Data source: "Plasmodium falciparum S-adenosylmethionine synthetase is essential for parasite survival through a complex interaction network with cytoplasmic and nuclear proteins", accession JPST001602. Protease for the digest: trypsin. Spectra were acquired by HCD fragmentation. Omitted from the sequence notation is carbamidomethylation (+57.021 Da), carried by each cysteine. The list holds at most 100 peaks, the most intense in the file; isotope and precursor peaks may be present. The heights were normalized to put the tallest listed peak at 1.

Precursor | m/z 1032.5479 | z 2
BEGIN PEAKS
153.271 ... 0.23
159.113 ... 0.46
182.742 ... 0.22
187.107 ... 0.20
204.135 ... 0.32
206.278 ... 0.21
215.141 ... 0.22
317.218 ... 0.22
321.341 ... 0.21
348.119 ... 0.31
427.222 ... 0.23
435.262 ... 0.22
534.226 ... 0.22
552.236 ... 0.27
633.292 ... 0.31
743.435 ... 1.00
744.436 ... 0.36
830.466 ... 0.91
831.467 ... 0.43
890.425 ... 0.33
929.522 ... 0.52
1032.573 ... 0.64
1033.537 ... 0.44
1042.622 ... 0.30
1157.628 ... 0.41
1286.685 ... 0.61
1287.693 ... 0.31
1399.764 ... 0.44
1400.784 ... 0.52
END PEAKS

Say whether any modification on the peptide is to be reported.
No, none.

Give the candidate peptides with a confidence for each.
SVYDSILEDIVSPSEIIGK (prob. 99%)

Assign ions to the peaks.
204.135 y2, 317.218 y3, 743.435 y7, 830.466 y8, 929.522 y9, 1042.622 y10, 1157.628 y11, 1286.685 y12, 1399.764 y13, 187.107 b2, 552.236 b5, 534.226 b5-H2O, 159.113 a2, 427.222 internal PSEI, 744.436 y7 isotope, 831.467 y8 isotope, 1287.693 y12 isotope

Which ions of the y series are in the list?
y2, y3, y7, y8, y9, y10, y11, y12 and y13.